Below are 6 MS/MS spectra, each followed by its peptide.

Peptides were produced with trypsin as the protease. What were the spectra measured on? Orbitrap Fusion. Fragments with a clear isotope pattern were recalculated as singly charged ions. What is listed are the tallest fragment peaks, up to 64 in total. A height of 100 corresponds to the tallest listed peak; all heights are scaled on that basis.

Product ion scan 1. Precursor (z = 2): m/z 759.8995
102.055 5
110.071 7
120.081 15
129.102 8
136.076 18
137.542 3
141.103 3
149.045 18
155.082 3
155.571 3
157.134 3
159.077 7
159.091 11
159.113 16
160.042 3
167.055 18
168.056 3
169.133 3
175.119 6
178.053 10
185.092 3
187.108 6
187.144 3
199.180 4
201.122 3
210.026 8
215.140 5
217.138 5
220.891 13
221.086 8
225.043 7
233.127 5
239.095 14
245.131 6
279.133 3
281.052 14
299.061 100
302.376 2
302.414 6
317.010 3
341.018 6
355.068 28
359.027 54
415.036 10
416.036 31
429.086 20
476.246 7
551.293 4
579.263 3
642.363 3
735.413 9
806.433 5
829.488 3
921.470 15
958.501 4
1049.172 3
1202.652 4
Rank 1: TGTGPALDAAISAAFR - high, 90%
Matched intensity: 10%
What each peak is:
y1	175.119
y5	551.293
y7	735.413
y9	921.470
y12	1202.652
b2	159.077
Imm-F	120.081

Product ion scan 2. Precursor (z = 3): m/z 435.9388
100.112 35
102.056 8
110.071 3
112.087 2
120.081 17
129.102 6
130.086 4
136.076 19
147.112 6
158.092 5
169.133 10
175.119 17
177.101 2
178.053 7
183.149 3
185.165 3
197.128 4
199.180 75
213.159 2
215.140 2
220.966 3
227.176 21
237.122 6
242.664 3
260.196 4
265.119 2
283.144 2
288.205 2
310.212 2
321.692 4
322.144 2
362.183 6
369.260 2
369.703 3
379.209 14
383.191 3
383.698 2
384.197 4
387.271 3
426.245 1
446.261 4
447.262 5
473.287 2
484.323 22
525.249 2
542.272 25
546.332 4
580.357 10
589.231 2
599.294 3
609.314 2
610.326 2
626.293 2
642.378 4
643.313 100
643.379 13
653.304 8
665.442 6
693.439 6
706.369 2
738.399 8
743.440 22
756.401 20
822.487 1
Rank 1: VIRPNLEPVIR - high, 90%
Matched intensity: 15%
What each peak is:
y1	175.119
y2	288.205
y3	387.271
y4	484.323
y4^2	242.664
b2	213.159
b3	369.260
b5	580.357
b6	693.439
b7	822.487
y1-NH3	158.092
a2	185.165
a6	665.442
Imm-E	102.056
Imm-R-NH3	112.087

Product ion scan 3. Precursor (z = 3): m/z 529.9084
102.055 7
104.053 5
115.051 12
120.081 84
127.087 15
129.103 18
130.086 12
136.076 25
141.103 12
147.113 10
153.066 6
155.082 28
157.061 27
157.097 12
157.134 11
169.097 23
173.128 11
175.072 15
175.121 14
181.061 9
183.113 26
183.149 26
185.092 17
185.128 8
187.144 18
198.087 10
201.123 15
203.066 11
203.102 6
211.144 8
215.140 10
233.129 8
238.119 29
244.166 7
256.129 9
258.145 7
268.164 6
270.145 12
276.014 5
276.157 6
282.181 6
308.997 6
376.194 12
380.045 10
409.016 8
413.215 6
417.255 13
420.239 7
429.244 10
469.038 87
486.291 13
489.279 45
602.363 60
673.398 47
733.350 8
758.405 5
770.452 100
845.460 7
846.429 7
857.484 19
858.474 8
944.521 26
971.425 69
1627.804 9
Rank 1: SDFGPLPDQSMHEK - high, 90%
Matched intensity: 21%
What each peak is:
y1	147.113
y2	276.157
y3	413.215
y8	971.425
b2	203.066
y1-H2O	129.103
y1-NH3	130.086
y2-H2O	258.145
a2	175.072
Imm-E	102.055
Imm-M	104.053
Imm-F	120.081

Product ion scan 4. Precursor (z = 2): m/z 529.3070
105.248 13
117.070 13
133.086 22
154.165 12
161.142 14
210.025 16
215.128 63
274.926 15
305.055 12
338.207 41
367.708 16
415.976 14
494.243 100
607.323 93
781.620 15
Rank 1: (pyro)-QLLLLSMTR - high, 90%
Matched intensity: 51%
What each peak is:
y4	494.243
y5	607.323
b3	338.207

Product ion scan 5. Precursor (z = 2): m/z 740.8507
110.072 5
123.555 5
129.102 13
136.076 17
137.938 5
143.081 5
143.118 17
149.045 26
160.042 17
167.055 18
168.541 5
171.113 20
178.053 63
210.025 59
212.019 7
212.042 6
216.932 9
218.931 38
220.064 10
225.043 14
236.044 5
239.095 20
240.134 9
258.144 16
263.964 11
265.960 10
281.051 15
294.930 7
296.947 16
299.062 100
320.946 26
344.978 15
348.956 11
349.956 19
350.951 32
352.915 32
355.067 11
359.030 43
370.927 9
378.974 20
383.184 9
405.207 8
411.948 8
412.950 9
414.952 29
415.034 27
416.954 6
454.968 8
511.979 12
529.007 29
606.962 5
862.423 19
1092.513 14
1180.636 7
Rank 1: VASMTETQIDETR - high, 90%
Matched intensity: 10%
What each peak is:
y3	405.207
y7	862.423
y9	1092.513
b2	171.113
b3	258.144
b3-H2O	240.134
a2	143.118

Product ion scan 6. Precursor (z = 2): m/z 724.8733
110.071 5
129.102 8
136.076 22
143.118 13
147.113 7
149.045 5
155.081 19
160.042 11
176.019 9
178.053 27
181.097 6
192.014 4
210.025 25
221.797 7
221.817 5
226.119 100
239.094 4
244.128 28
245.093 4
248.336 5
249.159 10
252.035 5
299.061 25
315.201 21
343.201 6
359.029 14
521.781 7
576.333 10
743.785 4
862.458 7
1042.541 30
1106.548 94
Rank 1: ATAVPM(ox)SQAAGSTLK - high, 90%
Matched intensity: 56%
What each peak is:
y1	147.113
y6	576.333
y9	862.458
y11	1106.548
b3	244.128
b4	343.201
y1-H2O	129.102
b2-H2O	155.081
b3-H2O	226.119
a4	315.201
int(PM(ox))	245.093